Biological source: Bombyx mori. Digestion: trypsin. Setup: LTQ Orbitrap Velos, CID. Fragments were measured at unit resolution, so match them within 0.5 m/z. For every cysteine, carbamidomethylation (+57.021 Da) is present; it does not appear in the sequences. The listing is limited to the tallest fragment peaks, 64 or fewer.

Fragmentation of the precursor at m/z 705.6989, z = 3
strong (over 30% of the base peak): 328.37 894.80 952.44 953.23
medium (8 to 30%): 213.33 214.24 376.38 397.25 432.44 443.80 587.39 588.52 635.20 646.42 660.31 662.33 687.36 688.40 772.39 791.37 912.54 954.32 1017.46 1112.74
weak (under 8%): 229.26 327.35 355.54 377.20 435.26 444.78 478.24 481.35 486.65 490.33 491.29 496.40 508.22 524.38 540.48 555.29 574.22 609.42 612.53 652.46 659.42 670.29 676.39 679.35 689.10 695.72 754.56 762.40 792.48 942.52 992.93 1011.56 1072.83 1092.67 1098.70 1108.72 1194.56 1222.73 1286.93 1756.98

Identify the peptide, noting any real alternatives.
1. VIDPALYVARPEDEDLGDK - fairly confident

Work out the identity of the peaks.
432.44 (y4); 676.39 (y6); 791.37 (y7); 1017.46 (y9); 587.39 (y10^2); 894.80 (y16^2); 952.44 (y17^2); 635.20 (y17^3); 328.37 (b3); 496.40 (b5); 609.42 (b6); 772.39 (b7); 942.52 (b9); 1098.70 (b10); 659.42 (y6-NH3); 478.24 (b5-H2O); 397.25 (a4); 213.33 (b2 or b4^2); 792.48 (y7 isotope)